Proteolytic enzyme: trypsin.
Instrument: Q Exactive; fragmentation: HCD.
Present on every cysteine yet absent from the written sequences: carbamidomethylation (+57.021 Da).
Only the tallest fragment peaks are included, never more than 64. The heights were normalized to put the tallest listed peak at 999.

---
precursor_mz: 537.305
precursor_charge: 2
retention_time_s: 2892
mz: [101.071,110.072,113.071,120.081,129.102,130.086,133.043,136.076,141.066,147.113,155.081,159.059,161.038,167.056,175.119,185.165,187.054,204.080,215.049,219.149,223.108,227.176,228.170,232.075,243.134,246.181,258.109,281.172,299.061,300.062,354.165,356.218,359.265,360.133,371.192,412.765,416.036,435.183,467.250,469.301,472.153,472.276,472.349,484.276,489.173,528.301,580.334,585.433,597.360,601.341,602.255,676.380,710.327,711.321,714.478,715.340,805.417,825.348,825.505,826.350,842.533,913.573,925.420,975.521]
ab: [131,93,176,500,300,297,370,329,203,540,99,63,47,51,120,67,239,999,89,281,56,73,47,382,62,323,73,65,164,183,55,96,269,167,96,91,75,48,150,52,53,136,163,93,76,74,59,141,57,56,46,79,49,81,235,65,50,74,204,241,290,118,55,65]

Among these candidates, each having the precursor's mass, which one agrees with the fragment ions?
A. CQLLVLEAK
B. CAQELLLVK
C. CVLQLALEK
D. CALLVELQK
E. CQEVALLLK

B, that is, CAQELLLVK. Matching the b and y ions to the spectrum gives 2 for A, 13 for B, 2 for C, 4 for D and 2 for E.

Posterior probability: 0.99
Peak labels:
101.07  imm. Q
129.10  y1-H2O
130.09  y1-NH3
133.04  a1
147.11  y1
204.08  a2
227.18  internal LL
228.17  y2-H2O
232.08  b2
243.13  internal EL
246.18  y2
258.11  internal QE
356.22  internal ELL
359.27  y3
360.13  b3
371.19  internal QEL
412.77  y7-H2O++
469.30  internal ELLL
472.15  b4-NH3
472.35  y4
484.28  internal QELL
489.17  b4
528.30  precursor-H2O++
585.43  y5
602.26  b5
714.48  y6
715.34  b6
825.51  y7-NH3
842.53  y7
913.57  y8